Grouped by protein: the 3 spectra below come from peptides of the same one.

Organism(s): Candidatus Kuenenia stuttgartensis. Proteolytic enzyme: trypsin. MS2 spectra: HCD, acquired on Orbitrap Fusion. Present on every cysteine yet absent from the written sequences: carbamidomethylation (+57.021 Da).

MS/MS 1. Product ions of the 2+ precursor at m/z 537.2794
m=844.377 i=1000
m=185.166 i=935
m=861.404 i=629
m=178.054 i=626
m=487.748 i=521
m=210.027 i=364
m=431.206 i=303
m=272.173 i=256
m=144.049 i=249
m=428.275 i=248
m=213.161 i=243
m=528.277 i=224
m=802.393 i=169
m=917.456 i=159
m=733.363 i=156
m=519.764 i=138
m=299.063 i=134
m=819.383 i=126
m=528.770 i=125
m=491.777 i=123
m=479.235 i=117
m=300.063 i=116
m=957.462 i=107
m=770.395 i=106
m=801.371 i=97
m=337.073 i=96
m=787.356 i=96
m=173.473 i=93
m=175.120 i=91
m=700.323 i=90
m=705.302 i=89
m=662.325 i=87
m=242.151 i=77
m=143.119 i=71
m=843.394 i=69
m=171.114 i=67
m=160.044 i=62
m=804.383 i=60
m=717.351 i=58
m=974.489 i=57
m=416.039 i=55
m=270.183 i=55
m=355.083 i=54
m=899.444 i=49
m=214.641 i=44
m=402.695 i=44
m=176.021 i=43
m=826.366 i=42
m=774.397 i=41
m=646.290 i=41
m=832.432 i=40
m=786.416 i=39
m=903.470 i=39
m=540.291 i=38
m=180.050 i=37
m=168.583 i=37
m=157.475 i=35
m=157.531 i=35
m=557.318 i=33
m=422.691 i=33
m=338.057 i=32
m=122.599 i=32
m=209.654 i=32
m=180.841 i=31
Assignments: 143.119 internal IG-CO, 171.114 internal IG, 175.120 y1, 185.166 a2, 213.161 b2, 270.183 b3, 272.173 y2, 402.695 y6 2+, 422.691 y7-NH3 2+, 428.275 y3, 431.206 y7 2+, 479.235 y8-NH3 2+, 487.748 y8 2+, 528.277 precursor-H2O 2+, 528.770 precursor-NH3 2+, 540.291 y4-NH3, 557.318 y4, 646.290 b6, 700.323 y5-NH3, 717.351 y5, 774.397 a7, 787.356 y6-NH3, 802.393 b7, 804.383 y6, 843.394 y7-H2O, 844.377 y7-NH3, 861.404 y7, 899.444 b8, 957.462 y8-NH3, 974.489 y8
Candidate peptides:
- VIGSCERPR: firm, 99%

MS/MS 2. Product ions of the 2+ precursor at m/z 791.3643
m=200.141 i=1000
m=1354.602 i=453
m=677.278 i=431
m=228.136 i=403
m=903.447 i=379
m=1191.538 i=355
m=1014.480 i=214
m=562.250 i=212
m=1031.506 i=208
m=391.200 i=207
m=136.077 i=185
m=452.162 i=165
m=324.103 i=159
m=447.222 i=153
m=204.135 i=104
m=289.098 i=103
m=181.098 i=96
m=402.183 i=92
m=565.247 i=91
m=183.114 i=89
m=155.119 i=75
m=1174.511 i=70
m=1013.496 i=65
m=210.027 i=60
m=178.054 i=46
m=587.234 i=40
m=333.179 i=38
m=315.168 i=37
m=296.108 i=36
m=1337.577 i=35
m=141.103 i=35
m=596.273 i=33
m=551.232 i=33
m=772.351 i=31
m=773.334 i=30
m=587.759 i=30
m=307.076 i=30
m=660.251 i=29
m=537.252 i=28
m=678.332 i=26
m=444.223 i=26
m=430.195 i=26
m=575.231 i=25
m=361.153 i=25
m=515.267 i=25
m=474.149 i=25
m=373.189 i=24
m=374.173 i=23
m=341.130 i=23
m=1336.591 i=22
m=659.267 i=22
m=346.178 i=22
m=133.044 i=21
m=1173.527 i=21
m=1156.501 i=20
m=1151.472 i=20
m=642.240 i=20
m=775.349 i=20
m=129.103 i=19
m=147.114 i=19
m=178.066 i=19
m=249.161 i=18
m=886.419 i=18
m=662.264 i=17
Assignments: 129.103 y1-H2O, 133.044 imm. C(cam), 136.077 imm. Y, 147.114 y1, 200.141 a2, 204.135 y2, 228.136 b2, 289.098 internal CQ, 296.108 internal YC-CO, 315.168 y3-H2O, 324.103 internal YC, 333.179 y3, 373.189 b3-H2O, 374.173 b3-NH3, 391.200 b3, 402.183 internal CQI, 430.195 y4-NH3, 447.222 y4, 452.162 internal YCQ, 474.149 internal DDNE, 515.267 internal CQII, 551.232 b4, 562.250 y5, 565.247 internal IYCQ, 587.759 y10-NH3 2+, 596.273 y10 2+, 659.267 y6-H2O, 660.251 y6-NH3, 662.264 b5-NH3, 677.278 y6, 772.351 y7-H2O, 773.334 y7-NH3, 775.349 b6-NH3, 886.419 y8-NH3, 903.447 y8, 1013.496 y9-H2O, 1014.480 y9-NH3, 1031.506 y9, 1173.527 y10-H2O, 1174.511 y10-NH3, 1191.538 y10, 1336.591 y11-H2O, 1337.577 y11-NH3, 1354.602 y11
Candidate peptides:
- NIYCQIIDDNEGK: firm, 99%

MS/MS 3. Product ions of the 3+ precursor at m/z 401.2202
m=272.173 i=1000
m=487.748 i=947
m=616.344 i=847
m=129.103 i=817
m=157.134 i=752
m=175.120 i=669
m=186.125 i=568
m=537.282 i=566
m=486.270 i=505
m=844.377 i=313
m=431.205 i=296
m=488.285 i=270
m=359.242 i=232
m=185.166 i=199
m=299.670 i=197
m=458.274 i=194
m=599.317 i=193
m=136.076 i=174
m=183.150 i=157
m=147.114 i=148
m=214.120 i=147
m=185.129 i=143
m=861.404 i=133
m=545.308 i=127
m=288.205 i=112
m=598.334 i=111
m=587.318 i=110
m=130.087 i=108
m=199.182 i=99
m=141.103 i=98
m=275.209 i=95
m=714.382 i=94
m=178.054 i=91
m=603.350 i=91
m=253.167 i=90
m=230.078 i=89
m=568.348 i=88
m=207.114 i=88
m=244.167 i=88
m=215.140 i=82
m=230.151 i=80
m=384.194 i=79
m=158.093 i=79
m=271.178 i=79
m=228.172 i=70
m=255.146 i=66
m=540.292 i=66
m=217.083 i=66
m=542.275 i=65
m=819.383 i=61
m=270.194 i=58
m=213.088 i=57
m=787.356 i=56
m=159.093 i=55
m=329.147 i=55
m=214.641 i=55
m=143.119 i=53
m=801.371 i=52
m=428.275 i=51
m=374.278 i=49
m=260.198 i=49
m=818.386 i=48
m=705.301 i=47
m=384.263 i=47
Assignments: 158.093 y1-NH3, 175.120 y1, 214.641 y3 2+, 228.172 b2, 255.146 y2-NH3, 272.173 y2, 428.275 y3, 431.205 y7 2+, 487.748 y8 2+, 537.282 y9 2+, 540.292 y4-NH3, 787.356 y6-NH3, 844.377 y7-NH3, 861.404 y7
Candidate peptides:
- KVIGSCERPR: firm, 99%

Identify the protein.
Large ribosomal subunit protein uL18 (rplR, Q1Q160, Kuenenia stuttgartiensis).

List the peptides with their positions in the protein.
KVIGSCERPR (21-30), VIGSCERPR (22-30), NIYCQIIDDNEGK (39-51).

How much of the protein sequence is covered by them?
Of the 122 residues in the protein, the peptides cover 23, or 19%.